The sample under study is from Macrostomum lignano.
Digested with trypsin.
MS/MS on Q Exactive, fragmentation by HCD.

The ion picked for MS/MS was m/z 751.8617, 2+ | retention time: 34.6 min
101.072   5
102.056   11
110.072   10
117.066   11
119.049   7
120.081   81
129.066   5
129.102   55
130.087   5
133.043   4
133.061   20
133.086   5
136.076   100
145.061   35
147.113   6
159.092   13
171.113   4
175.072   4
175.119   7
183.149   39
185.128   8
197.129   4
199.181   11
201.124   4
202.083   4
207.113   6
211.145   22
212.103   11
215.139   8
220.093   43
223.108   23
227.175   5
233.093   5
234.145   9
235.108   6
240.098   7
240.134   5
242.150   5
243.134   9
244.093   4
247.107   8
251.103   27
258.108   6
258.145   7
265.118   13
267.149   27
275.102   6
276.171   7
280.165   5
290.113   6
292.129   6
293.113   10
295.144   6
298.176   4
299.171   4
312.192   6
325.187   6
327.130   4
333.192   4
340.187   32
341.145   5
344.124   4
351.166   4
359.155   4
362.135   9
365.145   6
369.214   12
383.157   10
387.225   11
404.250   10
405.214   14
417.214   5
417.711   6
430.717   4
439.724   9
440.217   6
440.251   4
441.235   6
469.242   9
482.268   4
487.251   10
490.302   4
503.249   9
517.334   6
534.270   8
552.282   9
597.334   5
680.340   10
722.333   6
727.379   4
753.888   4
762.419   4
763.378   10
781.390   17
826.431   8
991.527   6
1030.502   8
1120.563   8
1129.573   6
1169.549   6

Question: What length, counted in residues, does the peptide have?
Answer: Its length is 13 residues.

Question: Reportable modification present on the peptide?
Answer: No.

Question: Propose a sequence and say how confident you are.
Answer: FFKEQTPIEYSGG
Certainty: very high

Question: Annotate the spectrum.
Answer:
- immonium Q, 101.072
- immonium E, 102.056
- immonium F, 120.081
- y2, 133.061
- immonium Y, 136.076
- y3-18, 202.083
- y3, 220.093
- a2, 267.149
- b2, 295.144
- int TPI, 312.192
- int PIE, 340.187
- int EQT-18, 341.145
- int EQT, 359.155
- y4-18, 365.145
- y4, 383.157
- int FKE, 405.214
- b7-18^2, 430.717
- b7^2, 439.724
- int QTPI, 440.251
- int TPIE, 441.235
- int KEQT, 487.251
- int PIEY, 503.249
- b4-18, 534.270
- b4, 552.282
- b5, 680.340
- y7, 722.333
- b6-18, 763.378
- b6, 781.390
- b8, 991.527
- b9, 1120.563

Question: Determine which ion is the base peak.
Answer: The ion observed at m/z 136.076 is immonium Y. It represents the immonium ion of tyrosine.

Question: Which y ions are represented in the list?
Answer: y2, y3, y4 and y7.